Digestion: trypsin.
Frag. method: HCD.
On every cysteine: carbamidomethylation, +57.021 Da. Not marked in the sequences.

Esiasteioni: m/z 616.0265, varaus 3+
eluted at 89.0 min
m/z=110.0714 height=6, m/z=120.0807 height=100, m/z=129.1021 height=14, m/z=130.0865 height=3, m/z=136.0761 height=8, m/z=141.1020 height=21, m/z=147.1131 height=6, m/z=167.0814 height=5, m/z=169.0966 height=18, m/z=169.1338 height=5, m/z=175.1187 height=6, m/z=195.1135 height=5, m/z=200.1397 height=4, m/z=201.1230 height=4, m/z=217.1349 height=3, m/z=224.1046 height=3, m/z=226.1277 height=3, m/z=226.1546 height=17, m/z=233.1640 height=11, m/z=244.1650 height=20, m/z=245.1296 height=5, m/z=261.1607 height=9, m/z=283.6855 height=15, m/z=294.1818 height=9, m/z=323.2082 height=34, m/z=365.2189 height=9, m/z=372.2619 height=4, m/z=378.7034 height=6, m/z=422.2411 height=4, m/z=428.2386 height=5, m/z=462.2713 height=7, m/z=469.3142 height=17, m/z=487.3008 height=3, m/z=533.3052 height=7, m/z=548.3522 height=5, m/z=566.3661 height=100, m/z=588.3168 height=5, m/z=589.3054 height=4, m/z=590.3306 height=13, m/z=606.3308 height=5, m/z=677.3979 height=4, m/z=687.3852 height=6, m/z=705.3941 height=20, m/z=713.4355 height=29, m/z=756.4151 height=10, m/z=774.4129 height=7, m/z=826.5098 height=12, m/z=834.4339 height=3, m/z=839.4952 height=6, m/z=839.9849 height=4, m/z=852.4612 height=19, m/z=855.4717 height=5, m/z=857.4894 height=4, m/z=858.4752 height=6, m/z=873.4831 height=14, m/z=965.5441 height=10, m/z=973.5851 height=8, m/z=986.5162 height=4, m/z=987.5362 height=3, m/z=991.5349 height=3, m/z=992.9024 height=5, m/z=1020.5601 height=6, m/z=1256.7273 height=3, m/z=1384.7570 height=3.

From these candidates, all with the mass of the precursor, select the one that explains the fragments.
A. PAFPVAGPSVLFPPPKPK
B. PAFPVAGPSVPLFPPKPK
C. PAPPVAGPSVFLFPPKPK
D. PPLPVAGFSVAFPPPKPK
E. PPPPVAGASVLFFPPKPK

C
Count the b and y ions that match: 8 for A, 11 for B, 20 for C, 8 for D and 13 for E.

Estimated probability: 99%
Fragment ions: {"F immonium": 120.0807, "y1-H2O": 129.1021, "y1-NH3": 130.0865, "a2": 141.1020, "y1": 147.1131, "b2": 169.0966, "internal PP": 195.1135, "internal FP-CO": 217.1349, "y2-H2O": 226.1546, "internal FL-CO": 233.1640, "y2": 244.1650, "internal FP": 245.1296, "internal FL": 261.1607, "y5++": 283.6855, "internal PPV": 294.1818, "internal PPK": 323.2082, "internal APPV": 365.2189, "y3": 372.2619, "internal PPVAG": 422.2411, "b5": 462.2713, "y4": 469.3142, "y8++": 487.3008, "b6": 533.3052, "y5": 566.3661, "b7": 590.3306, "b8": 687.3852, "y6": 713.4355, "b9-H2O": 756.4151, "b9": 774.4129, "y7": 826.5098, "y16++": 839.4952, "b10-H2O": 855.4717, "b10": 873.4831, "y8": 973.5851, "b11": 1020.5601, "y11": 1256.7273}